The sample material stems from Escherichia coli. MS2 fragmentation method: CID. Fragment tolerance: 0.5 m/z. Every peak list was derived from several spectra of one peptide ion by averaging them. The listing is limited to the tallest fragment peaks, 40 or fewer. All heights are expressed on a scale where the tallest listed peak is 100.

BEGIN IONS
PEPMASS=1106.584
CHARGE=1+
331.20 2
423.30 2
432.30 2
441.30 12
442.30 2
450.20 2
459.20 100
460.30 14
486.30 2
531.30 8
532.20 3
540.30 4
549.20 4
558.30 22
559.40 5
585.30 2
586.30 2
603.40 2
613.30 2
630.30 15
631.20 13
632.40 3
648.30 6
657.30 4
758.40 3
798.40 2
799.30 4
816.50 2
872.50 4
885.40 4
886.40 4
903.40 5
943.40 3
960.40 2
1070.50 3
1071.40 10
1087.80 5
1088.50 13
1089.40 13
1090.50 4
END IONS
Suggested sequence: AYNTVVPASGK
Chance of being right: 99%
Mods: none; Chemical formula: C49H79N13O16; Matched intensity: 68%; Cleavages seen: 4 of 10
Assignments: 441.30 is y5-H2O+; 442.30 is y5-H2O+ isotope; 459.20 is y5+; 460.30 is y5+ isotope; 531.30 is b5-H2O+; 532.20 is b5-H2O+ isotope; 558.30 is y6+; 559.40 is y6+ isotope; 630.30 is b6-H2O+; 648.30 is b6+; 657.30 is y7+; 758.40 is y8+; 798.40 is b8-H2O+; 885.40 is b9-H2O+; 1088.50 is prec-H2O+